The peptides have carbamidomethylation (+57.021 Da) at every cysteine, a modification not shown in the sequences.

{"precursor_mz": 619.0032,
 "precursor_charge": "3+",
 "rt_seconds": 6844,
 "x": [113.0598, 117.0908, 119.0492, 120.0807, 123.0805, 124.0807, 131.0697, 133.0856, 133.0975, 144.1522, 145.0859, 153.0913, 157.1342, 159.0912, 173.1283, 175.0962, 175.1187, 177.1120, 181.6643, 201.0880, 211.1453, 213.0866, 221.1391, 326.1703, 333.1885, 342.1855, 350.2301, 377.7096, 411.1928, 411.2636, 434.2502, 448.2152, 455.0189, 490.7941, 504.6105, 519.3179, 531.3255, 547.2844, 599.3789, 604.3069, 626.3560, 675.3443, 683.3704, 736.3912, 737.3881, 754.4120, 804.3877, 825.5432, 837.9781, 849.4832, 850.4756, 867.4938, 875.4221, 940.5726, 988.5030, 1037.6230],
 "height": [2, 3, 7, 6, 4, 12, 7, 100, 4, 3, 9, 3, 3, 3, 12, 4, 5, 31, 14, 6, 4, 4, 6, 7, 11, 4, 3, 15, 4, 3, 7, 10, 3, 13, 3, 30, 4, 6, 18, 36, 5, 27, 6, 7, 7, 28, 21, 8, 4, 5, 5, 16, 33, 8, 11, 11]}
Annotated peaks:
- 175.12: y1 +R
- 333.19: y3 +SA
- 448.22: y4 +D
- 547.28: y5 +V
- 604.31: y6 +G
- 675.34: y7 +A
- 804.39: y8 +E
- 875.42: y9 +A
- 988.50: y10 +L
- 683.37: b7
- 754.41: b8 +A
- 867.49: b9 +L
- 411.19: b4-NH3
- 736.39: b8-H2O
- 737.39: b8-NH3
- 849.48: b9-H2O
- 850.48: b9-NH3
Peptide call: QAIDLAAALLAEAGVDSAR
ID confidence: high
PTMs: none; Calculated monoisotopic mass: 1853.9847 Da; Precursor mass error: +1.7 ppm; From protein: Release factor glutamine methyltransferase (prmC, P9WHV3); Protein positions: 5-23

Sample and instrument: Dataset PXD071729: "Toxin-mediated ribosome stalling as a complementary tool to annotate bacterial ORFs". Biological source: Mycobacterium tuberculosis H37Rv. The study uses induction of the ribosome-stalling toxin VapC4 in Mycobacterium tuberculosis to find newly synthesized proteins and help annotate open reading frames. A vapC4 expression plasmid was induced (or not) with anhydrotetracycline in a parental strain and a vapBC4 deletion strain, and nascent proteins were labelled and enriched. Protease for the digest: trypsin. MS/MS acquired on Orbitrap Eclipse.